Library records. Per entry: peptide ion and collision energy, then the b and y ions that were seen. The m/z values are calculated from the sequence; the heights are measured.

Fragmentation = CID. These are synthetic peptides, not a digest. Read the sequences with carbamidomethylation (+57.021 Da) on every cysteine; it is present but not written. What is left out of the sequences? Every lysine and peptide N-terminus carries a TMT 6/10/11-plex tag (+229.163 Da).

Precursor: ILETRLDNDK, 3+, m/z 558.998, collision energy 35
m/z 303.176 intensiteit 1 [y3++]
m/z 343.254 intensiteit 6 [b1]
m/z 376.276 intensiteit 22 [y1]
m/z 421.768 intensiteit 7 [b5++]
m/z 456.338 intensiteit 8 [b2]
m/z 478.311 intensiteit 2 [b6++]
m/z 491.303 intensiteit 4 [y2]
m/z 535.824 intensiteit 61 [b7++]
m/z 545.806 intensiteit 100 [y7++]
m/z 585.381 intensiteit 45 [b3]
m/z 592.845 intensiteit 4 [b8++]
m/z 605.346 intensiteit 26 [y3]
m/z 610.328 intensiteit 2 [y8++]
m/z 650.359 intensiteit 22 [b9++]
m/z 666.870 intensiteit 13 [y9++]
m/z 686.429 intensiteit 2 [b4]
m/z 720.373 intensiteit 5 [y4]
m/z 833.457 intensiteit 4 [y5]

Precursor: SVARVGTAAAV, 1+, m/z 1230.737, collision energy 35
m/z 416.271 intensiteit 30 [b2]
m/z 487.308 intensiteit 33 [b3]
m/z 489.267 intensiteit 2 [y6]
m/z 588.335 intensiteit 2 [y7]
m/z 643.409 intensiteit 56 [b4]
m/z 742.477 intensiteit 11 [b5]
m/z 744.436 intensiteit 15 [y8]
m/z 799.499 intensiteit 13 [b6]
m/z 815.473 intensiteit 21 [y9]
m/z 900.546 intensiteit 11 [b7]
m/z 914.542 intensiteit 18 [y10]
m/z 971.584 intensiteit 30 [b8]
m/z 1042.621 intensiteit 43 [b9]
m/z 1113.658 intensiteit 100 [b10]

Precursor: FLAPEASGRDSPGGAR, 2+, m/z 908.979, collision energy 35
m/z 360.199 intensiteit 3 [y4]
m/z 377.239 intensiteit 10 [b1]
m/z 457.252 intensiteit 8 [y5]
m/z 490.323 intensiteit 17 [b2]
m/z 515.755 intensiteit 3 [y11++]
m/z 544.284 intensiteit 86 [y6]
m/z 561.360 intensiteit 20 [b3]
m/z 579.827 intensiteit 1 [b9++]
m/z 628.803 intensiteit 3 [y13++]
m/z 637.341 intensiteit 5 [b10++]
m/z 658.413 intensiteit 2 [b4]
m/z 659.311 intensiteit 7 [y7]
m/z 664.321 intensiteit 4 [y14++]
m/z 680.857 intensiteit 3 [b11++]
m/z 720.863 intensiteit 9 [y15++]
m/z 729.383 intensiteit 2 [b12++]
m/z 757.894 intensiteit 1 [b13++]
m/z 786.404 intensiteit 3 [b14++]
m/z 787.455 intensiteit 17 [b5]
m/z 815.412 intensiteit 3 [y8]
m/z 821.923 intensiteit 12 [b15++]
m/z 858.492 intensiteit 9 [b6]
m/z 872.433 intensiteit 4 [y9]
m/z 945.524 intensiteit 2 [b7]
m/z 959.465 intensiteit 2 [y10]
m/z 1002.546 intensiteit 2 [b8]
m/z 1030.502 intensiteit 11 [y11]
m/z 1158.647 intensiteit 6 [b9]
m/z 1159.545 intensiteit 4 [y12]
m/z 1256.598 intensiteit 12 [y13]
m/z 1273.674 intensiteit 100 [b10]
m/z 1327.635 intensiteit 4 [y14]
m/z 1360.706 intensiteit 6 [b11]
m/z 1440.719 intensiteit 5 [y15]
m/z 1514.780 intensiteit 1 [b13]
m/z 1571.802 intensiteit 1 [b14]
m/z 1642.839 intensiteit 7 [b15]

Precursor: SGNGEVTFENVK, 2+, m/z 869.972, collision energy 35
m/z 317.202 intensiteit 8 [b1]
m/z 374.224 intensiteit 5 [b2]
m/z 376.276 intensiteit 60 [y1]
m/z 475.344 intensiteit 24 [y2]
m/z 488.267 intensiteit 19 [b3]
m/z 545.288 intensiteit 13 [b4]
m/z 589.387 intensiteit 67 [y3]
m/z 674.331 intensiteit 100 [b5]
m/z 718.430 intensiteit 36 [y4]
m/z 773.399 intensiteit 60 [b6]
m/z 874.447 intensiteit 14 [b7]
m/z 966.546 intensiteit 83 [y6]
m/z 1021.515 intensiteit 24 [b8]
m/z 1065.614 intensiteit 57 [y7]
m/z 1150.558 intensiteit 58 [b9]
m/z 1194.657 intensiteit 8 [y8]
m/z 1251.678 intensiteit 22 [y9]
m/z 1264.601 intensiteit 42 [b10]
m/z 1363.669 intensiteit 41 [b11]
m/z 1365.721 intensiteit 10 [y10]
m/z 1422.743 intensiteit 17 [y11]

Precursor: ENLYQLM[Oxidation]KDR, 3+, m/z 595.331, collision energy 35
m/z 175.119 intensiteit 8 [y1]
m/z 713.390 intensiteit 8 [y9++]
m/z 749.403 intensiteit 8 [b4]
m/z 805.437 intensiteit 100 [b9++]
m/z 877.462 intensiteit 8 [b5]

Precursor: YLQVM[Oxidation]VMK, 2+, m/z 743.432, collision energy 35
m/z 376.276 intensiteit 33 [y1]
m/z 393.234 intensiteit 67 [b1]
m/z 506.318 intensiteit 67 [b2]
m/z 507.316 intensiteit 67 [y2]
m/z 606.385 intensiteit 33 [y3]
m/z 634.376 intensiteit 100 [b3]
m/z 733.445 intensiteit 67 [b4]
m/z 980.547 intensiteit 33 [y6]

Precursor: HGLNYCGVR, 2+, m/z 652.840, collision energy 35
m/z 274.187 intensiteit 2 [y2]
m/z 326.192 intensiteit 6 [b4++]
m/z 331.209 intensiteit 4 [y3]
m/z 367.229 intensiteit 29 [b1]
m/z 384.677 intensiteit 2 [y6++]
m/z 407.724 intensiteit 8 [b5++]
m/z 424.251 intensiteit 10 [b2]
m/z 441.219 intensiteit 1 [y7++]
m/z 487.739 intensiteit 6 [b6++]
m/z 491.239 intensiteit 8 [y4]
m/z 516.250 intensiteit 16 [b7++]
m/z 537.335 intensiteit 21 [b3]
m/z 565.784 intensiteit 14 [b8++]
m/z 768.346 intensiteit 19 [y6]
m/z 814.441 intensiteit 18 [b5]
m/z 881.430 intensiteit 17 [y7]
m/z 938.451 intensiteit 100 [y8]
m/z 974.472 intensiteit 9 [b6]
m/z 1031.493 intensiteit 12 [b7]
m/z 1130.561 intensiteit 24 [b8]

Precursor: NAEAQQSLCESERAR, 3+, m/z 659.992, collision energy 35
m/z 201.632 intensiteit 14 [y3++]
m/z 246.156 intensiteit 9 [y2]
m/z 266.154 intensiteit 2 [y4++]
m/z 309.670 intensiteit 28 [y5++]
m/z 344.213 intensiteit 16 [b1]
m/z 374.191 intensiteit 5 [y6++]
m/z 402.257 intensiteit 7 [y3]
m/z 415.250 intensiteit 22 [b2]
m/z 454.206 intensiteit 10 [y7++]
m/z 510.748 intensiteit 8 [y8++]
m/z 531.300 intensiteit 2 [y4]
m/z 544.293 intensiteit 100 [b3]
m/z 554.264 intensiteit 12 [y9++]
m/z 615.330 intensiteit 52 [b4]
m/z 618.332 intensiteit 18 [y5]
m/z 682.323 intensiteit 5 [y11++]
m/z 717.841 intensiteit 87 [y12++]
m/z 743.389 intensiteit 62 [b5]
m/z 747.374 intensiteit 6 [y6]
m/z 782.363 intensiteit 16 [y13++]
m/z 817.881 intensiteit 40 [y14++]
m/z 866.910 intensiteit 67 [b13++]
m/z 871.447 intensiteit 20 [b6]
m/z 902.428 intensiteit 72 [b14++]
m/z 907.405 intensiteit 10 [y7]
m/z 958.479 intensiteit 17 [b7]
m/z 1020.489 intensiteit 3 [y8]
m/z 1071.563 intensiteit 9 [b8]
m/z 1107.521 intensiteit 3 [y9]
m/z 1231.594 intensiteit 2 [b9]
m/z 1360.636 intensiteit 6 [b10]
m/z 1576.711 intensiteit 8 [b12]

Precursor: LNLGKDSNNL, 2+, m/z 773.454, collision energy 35
m/z 343.254 intensiteit 7 [b1]
m/z 457.297 intensiteit 10 [b2]
m/z 492.834 intensiteit 6 [b5++]
m/z 550.347 intensiteit 100 [b6++]
m/z 570.381 intensiteit 7 [b3]
m/z 593.863 intensiteit 5 [b7++]
m/z 602.330 intensiteit 6 [y9++]
m/z 627.403 intensiteit 3 [b4]
m/z 650.885 intensiteit 19 [b8++]
m/z 707.906 intensiteit 43 [b9++]
m/z 919.505 intensiteit 2 [y6]
m/z 976.526 intensiteit 14 [y7]
m/z 984.661 intensiteit 1 [b5]
m/z 1089.610 intensiteit 6 [y8]
m/z 1099.688 intensiteit 2 [b6]
m/z 1186.720 intensiteit 3 [b7]
m/z 1203.653 intensiteit 16 [y9]

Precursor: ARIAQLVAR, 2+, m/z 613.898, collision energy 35
m/z 175.119 intensiteit 14 [y1]
m/z 246.156 intensiteit 3 [y2]
m/z 301.207 intensiteit 9 [b1]
m/z 321.218 intensiteit 1 [b4++]
m/z 329.206 intensiteit 4 [y6++]
m/z 345.224 intensiteit 9 [y3]
m/z 385.248 intensiteit 9 [b5++]
m/z 385.748 intensiteit 4 [y7++]
m/z 441.790 intensiteit 39 [b6++]
m/z 457.308 intensiteit 25 [b2]
m/z 458.309 intensiteit 14 [y4]
m/z 463.798 intensiteit 7 [y8++]
m/z 491.324 intensiteit 65 [b7++]
m/z 526.843 intensiteit 72 [b8++]
m/z 570.393 intensiteit 17 [b3]
m/z 586.367 intensiteit 19 [y5]
m/z 641.430 intensiteit 6 [b4]
m/z 657.404 intensiteit 14 [y6]
m/z 769.488 intensiteit 16 [b5]
m/z 770.488 intensiteit 49 [y7]
m/z 882.572 intensiteit 17 [b6]
m/z 926.589 intensiteit 4 [y8]
m/z 981.641 intensiteit 29 [b7]
m/z 1052.678 intensiteit 100 [b8]

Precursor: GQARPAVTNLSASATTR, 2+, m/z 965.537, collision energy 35
m/z 287.192 intensiteit 3 [b1]
m/z 377.214 intensiteit 3 [y3]
m/z 403.722 intensiteit 1 [y8++]
m/z 415.250 intensiteit 12 [b2]
m/z 448.251 intensiteit 4 [y4]
m/z 486.287 intensiteit 6 [b3]
m/z 535.283 intensiteit 3 [y5]
m/z 560.801 intensiteit 1 [y11++]
m/z 562.822 intensiteit 3 [b9++]
m/z 596.320 intensiteit 1 [y12++]
m/z 606.321 intensiteit 4 [y6]
m/z 619.364 intensiteit 1 [b10++]
m/z 642.388 intensiteit 24 [b4]
m/z 644.846 intensiteit 1 [y13++]
m/z 662.880 intensiteit 4 [b11++]
m/z 693.353 intensiteit 10 [y7]
m/z 698.399 intensiteit 10 [b12++]
m/z 722.897 intensiteit 6 [y14++]
m/z 741.915 intensiteit 18 [b13++]
m/z 758.416 intensiteit 6 [y15++]
m/z 777.433 intensiteit 16 [b14++]
m/z 806.437 intensiteit 19 [y8]
m/z 810.478 intensiteit 10 [b6]
m/z 822.445 intensiteit 4 [y16++]
m/z 827.957 intensiteit 28 [b15++]
m/z 878.481 intensiteit 35 [b16++]
m/z 909.547 intensiteit 9 [b7]
m/z 920.480 intensiteit 25 [y9]
m/z 1010.594 intensiteit 3 [b8]
m/z 1021.527 intensiteit 10 [y10]
m/z 1120.596 intensiteit 7 [y11]
m/z 1124.637 intensiteit 6 [b9]
m/z 1191.633 intensiteit 3 [y12]
m/z 1237.721 intensiteit 9 [b10]
m/z 1288.686 intensiteit 100 [y13]
m/z 1324.753 intensiteit 4 [b11]
m/z 1395.791 intensiteit 12 [b12]
m/z 1482.823 intensiteit 6 [b13]
m/z 1553.860 intensiteit 7 [b14]
m/z 1654.907 intensiteit 6 [b15]
m/z 1755.955 intensiteit 25 [b16]

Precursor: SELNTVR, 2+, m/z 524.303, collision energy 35
m/z 175.119 intensiteit 53 [y1]
m/z 274.187 intensiteit 11 [y2]
m/z 317.202 intensiteit 14 [b1]
m/z 375.235 intensiteit 11 [y3]
m/z 446.245 intensiteit 67 [b2]
m/z 489.278 intensiteit 8 [y4]
m/z 559.329 intensiteit 32 [b3]
m/z 602.362 intensiteit 67 [y5]
m/z 673.372 intensiteit 64 [b4]
m/z 731.405 intensiteit 22 [y6]
m/z 774.419 intensiteit 100 [b5]
m/z 873.488 intensiteit 70 [b6]

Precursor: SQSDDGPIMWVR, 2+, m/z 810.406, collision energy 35
m/z 317.202 intensiteit 2 [b1]
m/z 445.261 intensiteit 3 [b2]
m/z 460.267 intensiteit 2 [y3]
m/z 532.293 intensiteit 3 [b3]
m/z 591.307 intensiteit 3 [y4]
m/z 647.320 intensiteit 27 [b4]
m/z 762.347 intensiteit 82 [b5]
m/z 819.368 intensiteit 3 [b6]
m/z 858.465 intensiteit 100 [y7]
m/z 973.492 intensiteit 23 [y8]
m/z 1029.505 intensiteit 8 [b8]
m/z 1088.519 intensiteit 2 [y9]
m/z 1160.546 intensiteit 7 [b9]
m/z 1175.551 intensiteit 4 [y10]
m/z 1303.610 intensiteit 2 [y11]
m/z 1346.625 intensiteit 4 [b10]
m/z 1445.693 intensiteit 5 [b11]

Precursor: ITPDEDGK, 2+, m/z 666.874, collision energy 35
m/z 343.254 intensiteit 28 [b1]
m/z 376.276 intensiteit 7 [y1]
m/z 433.297 intensiteit 100 [y2]
m/z 444.302 intensiteit 31 [b2]
m/z 445.227 intensiteit 8 [y6++]
m/z 495.751 intensiteit 3 [y7++]
m/z 548.324 intensiteit 10 [y3]
m/z 656.382 intensiteit 39 [b4]
m/z 677.367 intensiteit 28 [y4]
m/z 785.424 intensiteit 9 [b5]
m/z 792.394 intensiteit 4 [y5]
m/z 889.446 intensiteit 58 [y6]
m/z 900.451 intensiteit 76 [b6]
m/z 957.473 intensiteit 3 [b7]
m/z 990.494 intensiteit 31 [y7]